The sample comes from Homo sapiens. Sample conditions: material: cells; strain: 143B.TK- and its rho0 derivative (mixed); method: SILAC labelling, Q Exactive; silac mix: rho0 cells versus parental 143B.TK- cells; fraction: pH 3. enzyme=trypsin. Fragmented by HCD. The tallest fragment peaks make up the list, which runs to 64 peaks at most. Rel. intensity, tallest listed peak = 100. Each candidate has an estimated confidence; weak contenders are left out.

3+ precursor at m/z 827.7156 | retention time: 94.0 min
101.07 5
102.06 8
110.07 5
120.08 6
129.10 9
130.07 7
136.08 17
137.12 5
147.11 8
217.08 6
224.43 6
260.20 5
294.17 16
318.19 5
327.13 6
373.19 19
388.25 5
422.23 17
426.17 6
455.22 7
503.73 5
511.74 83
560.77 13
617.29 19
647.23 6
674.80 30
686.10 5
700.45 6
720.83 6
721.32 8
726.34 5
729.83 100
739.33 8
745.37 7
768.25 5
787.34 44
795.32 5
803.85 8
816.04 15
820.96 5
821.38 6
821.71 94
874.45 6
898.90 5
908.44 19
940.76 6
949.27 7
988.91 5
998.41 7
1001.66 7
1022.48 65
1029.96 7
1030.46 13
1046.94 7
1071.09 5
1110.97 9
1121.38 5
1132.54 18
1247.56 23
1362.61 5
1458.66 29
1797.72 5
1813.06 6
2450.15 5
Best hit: HRQPPEYNPNDEEEEEVQLK at M+1
Match confidence: good, 90%
Mods: none | Elemental formula: C105H158N30O40
Peak labels: imm Q at 101.07, imm E at 102.06, imm H at 110.07, y1-H2O at 129.10, imm Y at 136.08, y1 at 147.11, y2 at 260.20, b2 at 294.17, internal PND at 327.13, b6 2+ at 373.19, y3 at 388.25, b3 at 422.23, b8 2+ at 511.74, b10 2+ at 617.29, b11 2+ at 674.80, y12-H2O 2+ at 720.83, y12-NH3 2+ at 721.32, y12 2+ at 729.83, b12 2+ at 739.33, b6 at 745.37, b13-NH3 2+ at 795.32, b13 2+ at 803.85, prec-H2O 3+ at 821.38, prec-NH3 3+ at 821.71, y7 at 874.45, b7 at 908.44, b16-NH3 2+ at 988.91, b8 at 1022.48, y17 2+ at 1029.96, y17 2+ 13C at 1030.46, b17 2+ at 1046.94, b18 2+ at 1110.97, y9 at 1132.54, y10 at 1247.56, y12 at 1458.66